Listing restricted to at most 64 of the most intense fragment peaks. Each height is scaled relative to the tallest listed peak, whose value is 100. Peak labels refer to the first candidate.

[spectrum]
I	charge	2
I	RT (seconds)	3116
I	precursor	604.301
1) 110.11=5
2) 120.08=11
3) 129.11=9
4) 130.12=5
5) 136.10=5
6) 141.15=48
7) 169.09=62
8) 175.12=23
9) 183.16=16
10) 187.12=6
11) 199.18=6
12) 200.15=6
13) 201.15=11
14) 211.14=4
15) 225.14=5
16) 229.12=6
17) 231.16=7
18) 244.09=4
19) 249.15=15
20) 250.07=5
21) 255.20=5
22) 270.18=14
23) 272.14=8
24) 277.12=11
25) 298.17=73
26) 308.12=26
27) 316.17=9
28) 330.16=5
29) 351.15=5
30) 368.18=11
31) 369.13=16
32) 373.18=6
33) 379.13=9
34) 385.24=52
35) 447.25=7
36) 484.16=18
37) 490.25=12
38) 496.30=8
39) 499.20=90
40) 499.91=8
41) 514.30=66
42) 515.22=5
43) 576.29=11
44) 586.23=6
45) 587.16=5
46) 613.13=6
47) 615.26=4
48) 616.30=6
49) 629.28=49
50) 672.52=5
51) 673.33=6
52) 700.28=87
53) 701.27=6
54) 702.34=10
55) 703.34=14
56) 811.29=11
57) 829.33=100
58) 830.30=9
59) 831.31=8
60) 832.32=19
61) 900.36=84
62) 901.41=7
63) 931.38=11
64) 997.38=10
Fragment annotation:
y1	175.12
y3	385.24
y4	514.30
y5	629.28
y6	700.28
y7	829.33
y8	900.36
y9	997.38
y9^2	499.20
b2	211.14
b3	308.12
b4	379.13
y2-H2O	270.18
y3-NH3	368.18
y4-H2O	496.30
y7-H2O	811.29
a2	183.16
a4	351.15
b5-H2O or y9-H2O^2	490.25
y4 13C	515.22
y6 13C	701.27
y7 13C	830.30
y8 13C	901.41
Leading candidate: (-17.03)-QVPAEADEPLR
Confidence in the match: 99%
Calculated monoisotopic mass: 1206.5881 Da; Cleavages seen: 8 of 10

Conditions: The sample originates from Salmonella phage SPN3US. The sample: material: cells; medium: M9CA medium with glucose. The proteins were cleaved with trypsin. The instrument used was Orbitrap Fusion Lumos. Fragment m/z values are accurate only to about 0.5.